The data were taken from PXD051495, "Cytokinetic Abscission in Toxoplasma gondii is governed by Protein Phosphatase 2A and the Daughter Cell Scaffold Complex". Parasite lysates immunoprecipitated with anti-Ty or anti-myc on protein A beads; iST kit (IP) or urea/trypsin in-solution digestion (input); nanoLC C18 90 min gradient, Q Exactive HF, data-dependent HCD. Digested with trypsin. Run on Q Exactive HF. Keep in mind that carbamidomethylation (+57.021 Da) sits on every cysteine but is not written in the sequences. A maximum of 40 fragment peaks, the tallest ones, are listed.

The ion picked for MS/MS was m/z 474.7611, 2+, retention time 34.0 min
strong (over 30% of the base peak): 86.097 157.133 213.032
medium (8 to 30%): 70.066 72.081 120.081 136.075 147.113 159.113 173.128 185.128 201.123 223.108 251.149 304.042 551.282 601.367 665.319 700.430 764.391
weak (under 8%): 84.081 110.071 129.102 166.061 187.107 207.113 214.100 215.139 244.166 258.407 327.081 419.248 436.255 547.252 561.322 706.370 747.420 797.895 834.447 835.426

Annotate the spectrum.
72.081 [immonium V]; 84.081 [immonium K-17]; 86.097 [immonium L/I]; 120.081 [immonium F]; 129.102 [y1-18]; 147.113 [y1]; 157.133 [a2]; 185.128 [b2]; 201.123 [y2-17]; 436.255 [y4]; 551.282 [y5]; 665.319 [y6]; 764.391 [y7]; 835.426 [y8]

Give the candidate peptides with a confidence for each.
1. LAVNDFAAK - very high

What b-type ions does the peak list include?
b2.

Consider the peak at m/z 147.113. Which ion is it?
The signal at m/z 147.113 corresponds to y1, namely the last residue (K), charge 1+.

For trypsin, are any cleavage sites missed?
Zero.

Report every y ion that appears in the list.
y1, y4, y5, y6, y7 and y8.